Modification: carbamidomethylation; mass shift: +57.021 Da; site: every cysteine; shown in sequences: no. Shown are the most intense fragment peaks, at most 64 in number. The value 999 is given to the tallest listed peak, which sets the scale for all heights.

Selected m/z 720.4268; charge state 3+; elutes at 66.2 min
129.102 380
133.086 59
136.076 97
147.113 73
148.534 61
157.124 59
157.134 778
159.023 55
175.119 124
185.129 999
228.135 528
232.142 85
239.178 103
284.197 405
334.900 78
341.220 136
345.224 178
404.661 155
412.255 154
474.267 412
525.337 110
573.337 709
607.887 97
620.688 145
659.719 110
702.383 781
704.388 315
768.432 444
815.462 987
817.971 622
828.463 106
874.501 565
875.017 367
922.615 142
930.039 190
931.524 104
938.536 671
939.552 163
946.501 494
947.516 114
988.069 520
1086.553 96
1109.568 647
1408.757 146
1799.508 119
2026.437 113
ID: ALVQIVKGLKYMLEVEIGR (0.99)
Chemical formula: C99H171N25O26S
Precursor error: +1.8 ppm
Share of listed intensity explained: 80%
Bond coverage: 16 of 18
Taxon: Homo sapiens
Residues the ladder does not order: A1-L2, G8-L9
Fragment annotation:
175.119 → y1
232.142 → y2
345.224 → y3
474.267 → y4
573.337 → y5
702.383 → y6
815.462 → y7
946.501 → y8
1109.568 → y9
704.388 → y12^2+
768.432 → y13^2+
817.971 → y14^2+
874.501 → y15^2+
938.536 → y16^2+
988.069 → y17^2+
185.129 → b2
284.197 → b3
412.255 → b4
525.337 → b5
922.615 → b9
930.039 → y16-NH3^2+
157.134 → a2
228.135 → internal-VQ
341.220 → internal-LVQ
136.076 → imm. Y

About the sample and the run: The sample under study is from Homo sapiens. For digestion, trypsin was used. The method of fragmentation was HCD.